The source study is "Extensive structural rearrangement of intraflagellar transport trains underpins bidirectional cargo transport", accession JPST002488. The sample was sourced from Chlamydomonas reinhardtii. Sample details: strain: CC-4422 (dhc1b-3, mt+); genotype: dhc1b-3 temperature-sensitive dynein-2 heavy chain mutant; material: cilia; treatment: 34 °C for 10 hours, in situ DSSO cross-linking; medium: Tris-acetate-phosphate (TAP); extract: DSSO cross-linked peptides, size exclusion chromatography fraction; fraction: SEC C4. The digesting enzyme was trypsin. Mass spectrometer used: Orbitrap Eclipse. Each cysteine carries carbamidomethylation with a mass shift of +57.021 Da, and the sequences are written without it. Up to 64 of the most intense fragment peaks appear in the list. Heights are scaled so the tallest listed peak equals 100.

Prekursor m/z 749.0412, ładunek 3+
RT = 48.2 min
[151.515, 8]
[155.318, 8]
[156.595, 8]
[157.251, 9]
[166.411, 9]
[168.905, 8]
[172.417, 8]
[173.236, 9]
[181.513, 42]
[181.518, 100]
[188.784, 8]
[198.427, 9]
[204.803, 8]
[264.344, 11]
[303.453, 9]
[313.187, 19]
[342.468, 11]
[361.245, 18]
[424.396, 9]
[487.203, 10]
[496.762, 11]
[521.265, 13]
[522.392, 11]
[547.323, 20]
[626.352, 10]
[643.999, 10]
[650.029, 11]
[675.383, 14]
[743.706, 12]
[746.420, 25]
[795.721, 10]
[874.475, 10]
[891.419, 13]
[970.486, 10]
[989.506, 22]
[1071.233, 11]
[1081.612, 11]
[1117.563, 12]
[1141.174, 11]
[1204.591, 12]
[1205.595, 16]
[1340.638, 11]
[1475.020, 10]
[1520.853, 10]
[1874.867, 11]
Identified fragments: 361.25 is y3, 547.32 is y4, 675.38 is y5, 746.42 is y6, 874.48 is y7, 989.51 is y8, 1117.56 is y9, 1204.59 is y10, 313.19 is b3, 626.35 is b6, 970.49 is b9, 1205.60 is y10 M+1
Candidate: LAQLEADTQASQDQAQWTIK (0.99)
Calculated monoisotopic mass: 2244.1022 Da
Error: -0.2 ppm
Share of listed intensity explained: 29%
Bonds covered: 11 of 19
Neutral mass: 2244.102 Da
Order not fixed by the main ion series: L1-Q3, L4-A6, D7-Q9, T18-K20